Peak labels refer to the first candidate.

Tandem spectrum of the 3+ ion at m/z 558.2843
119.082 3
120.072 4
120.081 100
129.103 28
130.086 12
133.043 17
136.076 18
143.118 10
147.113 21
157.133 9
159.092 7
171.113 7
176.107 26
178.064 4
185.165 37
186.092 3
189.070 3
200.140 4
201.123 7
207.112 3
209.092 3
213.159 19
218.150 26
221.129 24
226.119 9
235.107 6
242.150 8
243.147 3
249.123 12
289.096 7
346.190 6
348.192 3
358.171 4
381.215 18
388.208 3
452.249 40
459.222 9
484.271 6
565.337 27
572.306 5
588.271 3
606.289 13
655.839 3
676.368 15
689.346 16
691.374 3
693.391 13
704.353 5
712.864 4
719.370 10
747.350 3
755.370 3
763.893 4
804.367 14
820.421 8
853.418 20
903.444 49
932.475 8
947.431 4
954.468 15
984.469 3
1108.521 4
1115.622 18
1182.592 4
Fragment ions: 120.081 [immonium F] | 129.103 [y1-H2O] | 130.086 [y1-NH3] | 133.043 [immonium C(cam)] | 136.076 [immonium Y] | 147.113 [y1] | 200.140 [y2-H2O] | 201.123 [y2-NH3] | 207.112 [internal-AY-CO] | 218.150 [y2] | 221.129 [a2] | 235.107 [internal-AY] | 242.150 [internal-QI] | 243.147 [internal-NK] | 249.123 [b2] | 289.096 [internal-C[+57.0215]Q] | 348.192 [internal-IAY] | 358.171 [internal-NKD] | 381.215 [y3] | 452.249 [y4] | 459.222 [internal-TNKD] | 565.337 [y5] | 588.271 [b5-H2O] | 606.289 [b5] | 655.839 [y11^2] | 676.368 [y6-NH3] | 691.374 [a6] | 693.391 [y6] | 704.353 [y12-NH3^2] | 712.864 [y12^2] | 719.370 [b6] | 755.370 [b13-NH3^2] | 820.421 [b7] | 853.418 [y7] | 954.468 [y8] | 1108.521 [b9] | 1182.592 [y10]
Proposed sequence: FTNKDITC[+57.0215]QIAYAK (prob. 0.99)
PTMs: carbamidomethylation on C8; Calculated mass: 1671.8290 Da; Mass error: +1.2 ppm; Cleavages seen: 12 of 13; From protein: Large ribosomal subunit protein uL18 (NEMVEDRAFT_v1g236834, A7S1I9); Position in protein: 55-68; Protein's organism: Nematostella vectensis; Measured neutral mass: 1671.831 Da; Residues the ladder does not order: F1-T2

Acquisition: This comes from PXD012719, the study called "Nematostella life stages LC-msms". The analysed material came from Nematostella vectensis. Proteins were subjected to digestion with trypsin. Instrument = Q Exactive. Peaks come from MaxQuant's processed lists, in which most multiply charged fragments are given as 1+.